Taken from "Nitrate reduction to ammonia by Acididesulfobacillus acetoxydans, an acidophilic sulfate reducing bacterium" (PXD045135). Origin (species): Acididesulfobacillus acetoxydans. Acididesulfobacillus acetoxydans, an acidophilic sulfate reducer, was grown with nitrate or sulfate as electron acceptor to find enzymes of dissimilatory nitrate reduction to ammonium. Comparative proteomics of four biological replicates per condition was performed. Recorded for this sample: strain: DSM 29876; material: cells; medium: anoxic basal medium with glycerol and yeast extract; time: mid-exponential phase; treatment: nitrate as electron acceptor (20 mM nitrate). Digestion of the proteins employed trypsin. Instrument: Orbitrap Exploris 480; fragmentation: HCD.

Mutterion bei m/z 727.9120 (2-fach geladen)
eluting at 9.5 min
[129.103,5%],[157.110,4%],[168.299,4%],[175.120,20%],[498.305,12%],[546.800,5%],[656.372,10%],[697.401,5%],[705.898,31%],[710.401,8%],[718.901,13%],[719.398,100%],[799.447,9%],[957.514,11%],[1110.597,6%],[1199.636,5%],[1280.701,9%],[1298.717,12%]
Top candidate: RVLEGTPAGQTVAR (0.90)
Molecular formula: C61H107N21O20; Cleavages seen: 6 of 13; Species: Acididesulfobacillus acetoxydans; Precursor neutral mass: 1453.809 Da; Residues whose order the peaks leave open: L3-E4, G5-T6, P7-T11, V12-A13
Interpreted peaks:
  719.398 precursor-NH3 2+
  175.120 y1
  718.901 precursor-H2O 2+
  1298.717 y13
  498.305 b4
  957.514 y10
  656.372 b6
  799.447 y8
  1280.701 b13
  1110.597 b11
  1199.636 y12
  546.800 b11-H2O 2+
  157.110 y1-H2O